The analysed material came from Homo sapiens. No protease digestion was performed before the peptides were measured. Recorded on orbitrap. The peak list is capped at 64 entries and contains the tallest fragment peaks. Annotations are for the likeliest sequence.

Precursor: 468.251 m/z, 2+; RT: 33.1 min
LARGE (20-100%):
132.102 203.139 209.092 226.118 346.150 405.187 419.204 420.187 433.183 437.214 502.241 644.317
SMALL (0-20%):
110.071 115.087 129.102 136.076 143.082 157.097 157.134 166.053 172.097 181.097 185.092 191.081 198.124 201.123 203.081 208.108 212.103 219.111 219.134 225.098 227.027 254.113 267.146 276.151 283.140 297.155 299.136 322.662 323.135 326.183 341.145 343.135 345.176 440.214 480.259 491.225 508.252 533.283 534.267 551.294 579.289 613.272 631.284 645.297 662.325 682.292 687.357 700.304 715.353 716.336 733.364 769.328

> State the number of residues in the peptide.
10 residues.

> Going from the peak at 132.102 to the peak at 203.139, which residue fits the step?
The difference is 71.037, which corresponds to alanine (A), residue mass 71.037.

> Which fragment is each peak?
115.09	internal AA-CO
132.10	y_1
143.08	internal AA
198.12	a_2
203.14	y_2
208.11	b_2-H2O
209.09	b_2-NH3
212.10	internal PGG
226.12	b_2
283.14	internal GPQ
297.16	internal PQA
419.20	b_5-H2O
420.19	b_5-NH3
437.21	b_5
508.25	internal PGGPQA
534.27	b_6
644.32	b_7-H2O
645.30	b_7-NH3
662.33	b_7
715.35	b_8-H2O
716.34	b_8-NH3
733.36	b_8

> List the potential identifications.
QPPGGPQAAL, probability 99%

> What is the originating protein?
Ataxin-2 (ATXN2, Q99700), residues 1272 to 1281.

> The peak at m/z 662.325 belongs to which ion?
m/z 662.325 is identified as b_7, representing the first 7 residues (QPPGGPQ), charge 1+.